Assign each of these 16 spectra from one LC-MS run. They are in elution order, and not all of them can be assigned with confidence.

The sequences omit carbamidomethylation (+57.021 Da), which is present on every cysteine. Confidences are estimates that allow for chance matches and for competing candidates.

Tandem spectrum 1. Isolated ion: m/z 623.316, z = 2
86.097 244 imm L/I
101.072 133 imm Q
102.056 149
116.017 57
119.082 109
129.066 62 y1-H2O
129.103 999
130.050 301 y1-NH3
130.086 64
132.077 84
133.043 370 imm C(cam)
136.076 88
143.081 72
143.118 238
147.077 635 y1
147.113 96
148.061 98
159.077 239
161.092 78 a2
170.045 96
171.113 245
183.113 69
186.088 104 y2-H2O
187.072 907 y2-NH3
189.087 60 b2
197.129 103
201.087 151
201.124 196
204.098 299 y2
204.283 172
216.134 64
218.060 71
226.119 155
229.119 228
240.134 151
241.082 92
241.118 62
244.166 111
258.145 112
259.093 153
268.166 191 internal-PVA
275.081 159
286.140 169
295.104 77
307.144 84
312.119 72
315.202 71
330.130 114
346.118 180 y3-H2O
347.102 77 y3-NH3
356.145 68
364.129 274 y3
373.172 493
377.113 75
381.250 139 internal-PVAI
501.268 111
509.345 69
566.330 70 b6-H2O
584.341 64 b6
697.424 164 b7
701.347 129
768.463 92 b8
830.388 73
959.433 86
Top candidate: TSKPVAIANCGQ
Match probability: 99%
Molecular formula: C51H88N16O18S | Explained intensity: 41% | Cleavages seen: 7 of 11

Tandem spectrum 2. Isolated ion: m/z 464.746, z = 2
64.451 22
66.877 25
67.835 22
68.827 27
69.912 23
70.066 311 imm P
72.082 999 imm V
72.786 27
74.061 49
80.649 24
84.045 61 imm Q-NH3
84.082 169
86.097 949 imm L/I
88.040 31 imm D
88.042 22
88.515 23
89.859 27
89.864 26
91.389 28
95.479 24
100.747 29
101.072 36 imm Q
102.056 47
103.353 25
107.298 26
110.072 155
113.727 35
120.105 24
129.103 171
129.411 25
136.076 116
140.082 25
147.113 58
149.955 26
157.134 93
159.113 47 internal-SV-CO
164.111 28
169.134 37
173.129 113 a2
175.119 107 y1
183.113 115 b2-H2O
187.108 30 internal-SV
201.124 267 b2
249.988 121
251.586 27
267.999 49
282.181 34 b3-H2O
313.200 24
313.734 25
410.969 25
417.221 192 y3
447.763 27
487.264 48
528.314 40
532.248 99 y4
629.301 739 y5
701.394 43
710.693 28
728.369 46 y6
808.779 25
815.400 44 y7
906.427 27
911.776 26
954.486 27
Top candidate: LSVPDNQR
Match probability: 99%
Molecular formula: C38H65N13O14 | Explained intensity: 68% | Cleavages seen: 6 of 7

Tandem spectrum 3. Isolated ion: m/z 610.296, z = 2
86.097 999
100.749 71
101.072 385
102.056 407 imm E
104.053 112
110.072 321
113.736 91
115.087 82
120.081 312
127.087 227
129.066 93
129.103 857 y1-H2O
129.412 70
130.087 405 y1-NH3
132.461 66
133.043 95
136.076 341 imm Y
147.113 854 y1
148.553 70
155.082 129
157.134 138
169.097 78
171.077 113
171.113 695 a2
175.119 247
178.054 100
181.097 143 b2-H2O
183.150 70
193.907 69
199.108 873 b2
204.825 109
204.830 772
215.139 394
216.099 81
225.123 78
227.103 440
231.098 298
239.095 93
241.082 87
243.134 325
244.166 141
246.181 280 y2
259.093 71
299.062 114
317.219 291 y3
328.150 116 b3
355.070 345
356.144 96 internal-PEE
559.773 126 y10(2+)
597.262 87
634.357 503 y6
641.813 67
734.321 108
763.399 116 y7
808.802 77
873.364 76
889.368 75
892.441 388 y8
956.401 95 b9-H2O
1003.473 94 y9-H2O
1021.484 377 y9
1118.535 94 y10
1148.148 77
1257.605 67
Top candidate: TPEEEGPYAVK
Match probability: 99%
Molecular formula: C54H82N12O20 | Explained intensity: 47% | Cleavages seen: 8 of 10

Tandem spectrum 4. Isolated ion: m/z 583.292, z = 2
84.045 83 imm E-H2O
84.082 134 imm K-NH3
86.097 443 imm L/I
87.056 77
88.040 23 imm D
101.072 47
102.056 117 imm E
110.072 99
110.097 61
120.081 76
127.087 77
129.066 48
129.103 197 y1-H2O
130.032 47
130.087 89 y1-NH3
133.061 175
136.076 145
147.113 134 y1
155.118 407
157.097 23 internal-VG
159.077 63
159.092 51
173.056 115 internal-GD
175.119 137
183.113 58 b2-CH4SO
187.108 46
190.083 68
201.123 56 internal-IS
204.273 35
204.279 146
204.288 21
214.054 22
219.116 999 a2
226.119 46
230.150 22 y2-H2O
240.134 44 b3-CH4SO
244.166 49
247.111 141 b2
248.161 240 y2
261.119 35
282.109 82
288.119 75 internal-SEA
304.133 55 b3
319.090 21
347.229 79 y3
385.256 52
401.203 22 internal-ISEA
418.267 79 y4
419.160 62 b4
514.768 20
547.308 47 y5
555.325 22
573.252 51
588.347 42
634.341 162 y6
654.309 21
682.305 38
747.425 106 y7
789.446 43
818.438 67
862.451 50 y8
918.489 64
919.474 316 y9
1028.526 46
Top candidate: M(ox)VGDISEAVTK
Match probability: 99%
Molecular formula: C48H84N12O19S | Explained intensity: 61% | Cleavages seen: 9 of 10

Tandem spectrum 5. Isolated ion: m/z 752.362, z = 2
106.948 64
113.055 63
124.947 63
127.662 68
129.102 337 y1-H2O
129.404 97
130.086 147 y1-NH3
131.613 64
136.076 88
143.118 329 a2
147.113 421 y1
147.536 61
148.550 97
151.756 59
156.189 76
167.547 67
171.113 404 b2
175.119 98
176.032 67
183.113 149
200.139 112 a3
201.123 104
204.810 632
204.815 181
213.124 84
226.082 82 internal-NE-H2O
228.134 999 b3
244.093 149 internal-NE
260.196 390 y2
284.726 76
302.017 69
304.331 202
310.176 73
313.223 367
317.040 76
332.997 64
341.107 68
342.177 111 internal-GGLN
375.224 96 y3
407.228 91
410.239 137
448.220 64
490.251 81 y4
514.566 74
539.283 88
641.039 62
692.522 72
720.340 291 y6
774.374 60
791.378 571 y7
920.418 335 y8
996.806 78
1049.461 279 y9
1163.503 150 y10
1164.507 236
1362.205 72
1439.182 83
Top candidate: IGGLNEEATEDDIK
Match probability: 99%
Molecular formula: C62H102N16O27 | Explained intensity: 55% | Cleavages seen: 11 of 13

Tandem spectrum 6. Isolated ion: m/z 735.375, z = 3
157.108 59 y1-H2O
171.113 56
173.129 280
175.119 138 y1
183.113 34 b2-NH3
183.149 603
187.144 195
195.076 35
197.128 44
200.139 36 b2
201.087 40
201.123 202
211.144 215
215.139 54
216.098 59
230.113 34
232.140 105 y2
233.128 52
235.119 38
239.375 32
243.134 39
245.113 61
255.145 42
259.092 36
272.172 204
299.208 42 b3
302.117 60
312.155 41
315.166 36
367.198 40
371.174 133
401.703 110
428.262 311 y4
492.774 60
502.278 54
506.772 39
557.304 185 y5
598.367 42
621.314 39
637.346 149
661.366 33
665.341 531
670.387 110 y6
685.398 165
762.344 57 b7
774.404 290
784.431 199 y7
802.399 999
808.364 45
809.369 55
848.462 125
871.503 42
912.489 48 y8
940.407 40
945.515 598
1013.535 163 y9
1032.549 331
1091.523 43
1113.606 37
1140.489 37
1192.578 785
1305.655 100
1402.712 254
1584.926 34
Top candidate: KAVCDTSLSQ(deam)VTQNIEPVGR with an M+1 precursor
Match probability: 90%
Molecular formula: C91H155N27O34S | Explained intensity: 16% | Cleavages seen: 11 of 19

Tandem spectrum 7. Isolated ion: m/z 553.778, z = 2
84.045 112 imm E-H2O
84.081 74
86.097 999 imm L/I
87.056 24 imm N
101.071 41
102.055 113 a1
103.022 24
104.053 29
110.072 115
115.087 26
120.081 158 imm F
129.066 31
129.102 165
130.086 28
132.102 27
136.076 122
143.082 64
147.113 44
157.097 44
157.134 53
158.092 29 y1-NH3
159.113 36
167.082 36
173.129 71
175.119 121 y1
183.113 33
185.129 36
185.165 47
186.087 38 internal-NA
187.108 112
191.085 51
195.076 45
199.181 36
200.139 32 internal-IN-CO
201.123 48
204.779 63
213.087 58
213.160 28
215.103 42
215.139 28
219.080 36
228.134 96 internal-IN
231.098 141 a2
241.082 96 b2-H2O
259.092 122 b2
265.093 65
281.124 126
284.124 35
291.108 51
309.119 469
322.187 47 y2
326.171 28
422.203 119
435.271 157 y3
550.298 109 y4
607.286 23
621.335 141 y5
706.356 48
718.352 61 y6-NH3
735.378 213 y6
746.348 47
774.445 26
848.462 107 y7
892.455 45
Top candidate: EEINADLFR
Match probability: 99%
Molecular formula: C48H75N13O17 | Explained intensity: 51% | Cleavages seen: 7 of 8

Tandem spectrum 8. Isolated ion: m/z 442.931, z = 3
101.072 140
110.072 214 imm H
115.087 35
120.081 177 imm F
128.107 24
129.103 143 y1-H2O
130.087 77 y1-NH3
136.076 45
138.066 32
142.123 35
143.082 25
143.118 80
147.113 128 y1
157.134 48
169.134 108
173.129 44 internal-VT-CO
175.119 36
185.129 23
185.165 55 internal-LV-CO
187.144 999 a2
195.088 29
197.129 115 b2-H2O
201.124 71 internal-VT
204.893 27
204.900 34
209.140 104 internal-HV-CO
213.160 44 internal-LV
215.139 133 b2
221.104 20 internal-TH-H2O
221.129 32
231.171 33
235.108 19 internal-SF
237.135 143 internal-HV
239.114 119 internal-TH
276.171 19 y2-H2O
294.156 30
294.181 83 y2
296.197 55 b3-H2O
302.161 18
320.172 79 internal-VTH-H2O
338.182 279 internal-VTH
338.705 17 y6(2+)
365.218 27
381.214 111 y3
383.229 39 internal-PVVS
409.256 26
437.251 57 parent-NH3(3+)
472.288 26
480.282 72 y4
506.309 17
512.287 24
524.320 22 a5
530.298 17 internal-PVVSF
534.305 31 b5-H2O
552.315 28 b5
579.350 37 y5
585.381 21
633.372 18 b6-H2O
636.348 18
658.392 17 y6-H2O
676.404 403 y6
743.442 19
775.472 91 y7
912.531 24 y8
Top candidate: TLVTHVPVVSFK
Match probability: 99%
Molecular formula: C63H103N15O16 | Explained intensity: 80% | Cleavages seen: 9 of 11

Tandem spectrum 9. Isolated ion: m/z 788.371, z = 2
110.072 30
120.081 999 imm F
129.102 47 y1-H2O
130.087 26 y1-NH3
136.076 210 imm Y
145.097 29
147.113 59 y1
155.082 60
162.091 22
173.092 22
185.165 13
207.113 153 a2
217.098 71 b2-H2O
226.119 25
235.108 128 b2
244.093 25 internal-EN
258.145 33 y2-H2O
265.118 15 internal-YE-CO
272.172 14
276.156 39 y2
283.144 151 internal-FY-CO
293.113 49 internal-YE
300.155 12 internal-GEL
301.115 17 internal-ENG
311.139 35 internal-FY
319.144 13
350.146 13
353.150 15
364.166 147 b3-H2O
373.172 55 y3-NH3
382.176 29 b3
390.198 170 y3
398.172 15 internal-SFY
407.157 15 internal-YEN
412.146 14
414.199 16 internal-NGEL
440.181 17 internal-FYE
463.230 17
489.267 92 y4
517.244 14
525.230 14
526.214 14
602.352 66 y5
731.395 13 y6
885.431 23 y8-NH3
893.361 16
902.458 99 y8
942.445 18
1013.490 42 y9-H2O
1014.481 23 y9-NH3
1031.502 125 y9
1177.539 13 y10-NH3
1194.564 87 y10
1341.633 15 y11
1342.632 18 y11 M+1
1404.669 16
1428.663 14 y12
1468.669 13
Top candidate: FSFYENGELVNEK
Match probability: 99%
Molecular formula: C72H102N16O24 | Explained intensity: 89% | Cleavages seen: 11 of 12

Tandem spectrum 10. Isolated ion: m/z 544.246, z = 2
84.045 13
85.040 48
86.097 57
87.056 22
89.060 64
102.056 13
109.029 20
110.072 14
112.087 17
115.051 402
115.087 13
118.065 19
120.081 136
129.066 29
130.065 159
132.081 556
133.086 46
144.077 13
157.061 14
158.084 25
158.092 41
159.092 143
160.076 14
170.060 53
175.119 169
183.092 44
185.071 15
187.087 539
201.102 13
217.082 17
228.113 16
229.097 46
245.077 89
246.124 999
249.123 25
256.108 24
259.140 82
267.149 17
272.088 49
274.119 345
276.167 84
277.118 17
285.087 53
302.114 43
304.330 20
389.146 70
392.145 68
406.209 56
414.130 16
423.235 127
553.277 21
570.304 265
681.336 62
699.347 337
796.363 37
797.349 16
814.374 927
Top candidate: none found

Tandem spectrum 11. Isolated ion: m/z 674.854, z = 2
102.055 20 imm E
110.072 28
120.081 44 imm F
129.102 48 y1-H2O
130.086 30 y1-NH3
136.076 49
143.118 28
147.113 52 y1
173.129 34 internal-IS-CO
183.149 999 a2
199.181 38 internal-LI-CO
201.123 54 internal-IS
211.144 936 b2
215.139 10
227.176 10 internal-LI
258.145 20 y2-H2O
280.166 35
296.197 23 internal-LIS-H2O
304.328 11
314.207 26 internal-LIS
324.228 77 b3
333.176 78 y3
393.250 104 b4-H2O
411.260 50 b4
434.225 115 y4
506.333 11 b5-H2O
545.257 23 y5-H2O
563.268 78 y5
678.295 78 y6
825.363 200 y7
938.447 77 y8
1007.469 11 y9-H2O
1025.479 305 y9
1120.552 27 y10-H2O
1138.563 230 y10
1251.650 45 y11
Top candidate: PLISIFDETGEK
Match probability: 99%
Molecular formula: C61H97N13O21 | Explained intensity: 96% | Cleavages seen: 10 of 11

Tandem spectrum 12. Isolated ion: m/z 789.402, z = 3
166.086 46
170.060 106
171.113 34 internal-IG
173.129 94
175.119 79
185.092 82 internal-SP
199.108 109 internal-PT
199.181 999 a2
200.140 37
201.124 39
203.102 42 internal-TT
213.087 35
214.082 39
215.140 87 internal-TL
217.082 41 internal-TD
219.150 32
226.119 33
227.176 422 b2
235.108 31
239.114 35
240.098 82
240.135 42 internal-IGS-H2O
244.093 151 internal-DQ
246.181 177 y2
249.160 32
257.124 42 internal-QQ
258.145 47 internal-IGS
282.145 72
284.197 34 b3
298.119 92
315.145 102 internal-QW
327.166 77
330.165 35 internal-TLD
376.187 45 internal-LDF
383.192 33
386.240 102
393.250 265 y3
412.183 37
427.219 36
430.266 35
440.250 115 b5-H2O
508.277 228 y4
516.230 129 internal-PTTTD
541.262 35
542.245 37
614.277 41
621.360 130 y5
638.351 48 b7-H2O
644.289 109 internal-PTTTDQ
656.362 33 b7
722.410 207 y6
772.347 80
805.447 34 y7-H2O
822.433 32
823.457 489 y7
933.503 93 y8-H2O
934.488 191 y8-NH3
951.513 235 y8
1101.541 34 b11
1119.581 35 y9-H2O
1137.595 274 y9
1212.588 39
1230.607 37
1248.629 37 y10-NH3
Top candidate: LIGSSPTTTDQQWQTTLDFVK
Match probability: 99%
Molecular formula: C105H164N26O36 | Explained intensity: 77% | Cleavages seen: 12 of 20

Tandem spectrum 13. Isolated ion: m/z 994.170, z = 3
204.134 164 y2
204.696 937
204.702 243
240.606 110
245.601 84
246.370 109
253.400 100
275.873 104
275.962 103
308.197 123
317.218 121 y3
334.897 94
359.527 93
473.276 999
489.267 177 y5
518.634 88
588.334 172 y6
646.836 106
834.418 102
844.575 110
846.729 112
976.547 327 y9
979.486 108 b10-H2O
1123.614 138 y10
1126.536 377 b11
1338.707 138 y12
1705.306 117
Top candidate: SVTLHDTGSVELSDLSSQFFLQVGDIGK with an M+1 precursor
Match probability: 90%
Molecular formula: C131H207N33O46 | Explained intensity: 32% | Cleavages seen: 8 of 27

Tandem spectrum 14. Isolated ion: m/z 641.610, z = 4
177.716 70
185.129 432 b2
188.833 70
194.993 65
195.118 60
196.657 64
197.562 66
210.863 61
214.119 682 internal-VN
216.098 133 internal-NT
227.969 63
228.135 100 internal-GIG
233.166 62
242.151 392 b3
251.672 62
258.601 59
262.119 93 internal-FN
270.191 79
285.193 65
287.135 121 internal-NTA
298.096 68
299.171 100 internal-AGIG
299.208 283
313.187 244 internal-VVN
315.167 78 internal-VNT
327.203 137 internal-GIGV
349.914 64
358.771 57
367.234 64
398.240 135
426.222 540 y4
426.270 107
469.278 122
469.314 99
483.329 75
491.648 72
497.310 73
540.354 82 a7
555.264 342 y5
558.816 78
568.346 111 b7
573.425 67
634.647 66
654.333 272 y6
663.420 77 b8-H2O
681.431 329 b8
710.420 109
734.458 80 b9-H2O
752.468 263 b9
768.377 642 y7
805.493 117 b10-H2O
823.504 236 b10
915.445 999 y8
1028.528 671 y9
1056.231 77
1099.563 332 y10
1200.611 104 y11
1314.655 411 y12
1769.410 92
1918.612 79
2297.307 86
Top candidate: LAGIGVGLAALGGVVNTALFNVEGGHR with an M+1 precursor
Match probability: 99%
Molecular formula: C114H188N34O33 | Explained intensity: 75% | Cleavages seen: 15 of 26

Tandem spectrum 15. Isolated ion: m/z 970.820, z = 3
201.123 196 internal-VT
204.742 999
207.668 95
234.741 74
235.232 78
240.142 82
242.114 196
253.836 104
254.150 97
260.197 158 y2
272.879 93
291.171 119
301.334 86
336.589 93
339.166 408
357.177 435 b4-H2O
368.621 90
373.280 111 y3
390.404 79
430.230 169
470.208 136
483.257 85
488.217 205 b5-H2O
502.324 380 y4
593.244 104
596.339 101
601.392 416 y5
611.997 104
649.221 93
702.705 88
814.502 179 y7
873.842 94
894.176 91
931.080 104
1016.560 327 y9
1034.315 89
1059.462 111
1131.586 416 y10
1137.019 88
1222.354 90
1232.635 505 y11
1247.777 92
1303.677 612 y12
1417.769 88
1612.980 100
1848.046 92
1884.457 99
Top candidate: SVSTMWSDLGAVTGTLATDSDNVVELIK with an M+1 precursor
Match probability: 90%
Molecular formula: C125H205N31O46S | Explained intensity: 46% | Cleavages seen: 9 of 27

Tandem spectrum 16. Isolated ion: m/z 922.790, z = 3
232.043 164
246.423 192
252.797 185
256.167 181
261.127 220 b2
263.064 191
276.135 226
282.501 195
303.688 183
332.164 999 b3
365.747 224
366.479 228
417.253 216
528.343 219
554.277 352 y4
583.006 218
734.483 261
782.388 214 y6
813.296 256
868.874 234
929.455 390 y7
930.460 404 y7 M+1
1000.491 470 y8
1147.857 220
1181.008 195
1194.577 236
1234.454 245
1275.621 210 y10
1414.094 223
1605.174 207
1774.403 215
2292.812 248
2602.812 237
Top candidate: IM(ox)AIVDPNNTGFVTFQAFLDFMTR with an M+2 precursor
Match probability: 90%
Molecular formula: C126H190N30O36S2 | Explained intensity: 38% | Cleavages seen: 7 of 23

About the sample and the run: Peptides were generated by digestion with trypsin. Recorded on Q Exactive.